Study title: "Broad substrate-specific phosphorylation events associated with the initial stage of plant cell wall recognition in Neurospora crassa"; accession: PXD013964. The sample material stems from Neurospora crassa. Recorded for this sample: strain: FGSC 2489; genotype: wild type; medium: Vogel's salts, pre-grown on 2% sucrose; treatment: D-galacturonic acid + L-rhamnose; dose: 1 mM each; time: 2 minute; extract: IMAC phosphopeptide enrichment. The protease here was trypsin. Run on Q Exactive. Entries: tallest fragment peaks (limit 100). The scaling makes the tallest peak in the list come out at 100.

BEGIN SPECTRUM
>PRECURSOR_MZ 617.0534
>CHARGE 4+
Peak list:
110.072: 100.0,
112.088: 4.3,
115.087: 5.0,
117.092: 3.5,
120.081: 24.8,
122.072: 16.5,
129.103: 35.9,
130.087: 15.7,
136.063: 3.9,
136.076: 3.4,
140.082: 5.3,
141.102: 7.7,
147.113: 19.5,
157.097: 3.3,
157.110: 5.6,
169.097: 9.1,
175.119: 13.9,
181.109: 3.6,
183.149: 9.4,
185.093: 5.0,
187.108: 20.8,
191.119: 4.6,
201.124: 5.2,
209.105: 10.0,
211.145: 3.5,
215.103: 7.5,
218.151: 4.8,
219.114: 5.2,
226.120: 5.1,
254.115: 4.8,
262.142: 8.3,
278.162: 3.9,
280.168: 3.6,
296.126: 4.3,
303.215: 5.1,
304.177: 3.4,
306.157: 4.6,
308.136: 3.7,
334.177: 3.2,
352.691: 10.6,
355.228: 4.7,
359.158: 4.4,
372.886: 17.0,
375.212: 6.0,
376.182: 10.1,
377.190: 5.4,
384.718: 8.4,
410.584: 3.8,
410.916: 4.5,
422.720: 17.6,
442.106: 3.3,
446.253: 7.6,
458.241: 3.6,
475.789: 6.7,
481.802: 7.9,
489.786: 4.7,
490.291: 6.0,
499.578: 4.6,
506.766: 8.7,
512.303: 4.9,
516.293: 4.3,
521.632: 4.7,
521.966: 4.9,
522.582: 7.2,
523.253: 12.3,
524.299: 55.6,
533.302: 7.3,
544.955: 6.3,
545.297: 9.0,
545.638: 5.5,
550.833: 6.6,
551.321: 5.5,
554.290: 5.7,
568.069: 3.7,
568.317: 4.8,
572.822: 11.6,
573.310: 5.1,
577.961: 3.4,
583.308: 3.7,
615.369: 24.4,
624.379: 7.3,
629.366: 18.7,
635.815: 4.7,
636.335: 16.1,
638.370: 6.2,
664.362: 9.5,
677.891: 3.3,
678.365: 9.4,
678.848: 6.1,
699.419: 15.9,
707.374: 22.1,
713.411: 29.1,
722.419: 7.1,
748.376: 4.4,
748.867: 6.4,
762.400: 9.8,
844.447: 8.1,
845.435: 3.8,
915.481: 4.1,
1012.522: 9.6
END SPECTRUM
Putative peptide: RFAAPS(+79.97)RPLS(+79.97)PLPAHALFNDK - 99%
Modified residues: phosphorylation on S6 and phosphorylation on S10
Elemental formula: C106H167N31O33P2
Theoretical neutral mass: 2464.1818 Da
Precursor mass error: +1.1 ppm
Intensity explained: 39%
Bonds covered: 12 of 20
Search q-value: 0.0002
Protein's organism: Neurospora crassa
Measured neutral mass: 2464.184 Da
Order not shown by the fragments: R1-F2, P5-L12
Fragment annotation:
y1 +K 147.113
y2 +D 262.142
y3 +N 376.182
y4 +F 523.253
y5 +L 636.335
y6 +A 707.374
y7^2+ +H 422.720
y8 +A 915.481
y8^2+ 458.241
y9 +P 1012.522
y9^2+ 506.766
b2 +RF 304.177
b3 +A 375.212
b4 +A 446.253
y1-H2O 129.103
y1-NH3 130.087
y3-NH3 359.158
b7-H3PO4^2+ 384.718
b9-H3PO4^2+ 489.786
b14-H3PO4^2+ 762.400
internal-PAH 306.157
internal-PLPAH 516.293
imm H 110.072
imm R-NH3 112.088
imm F 120.081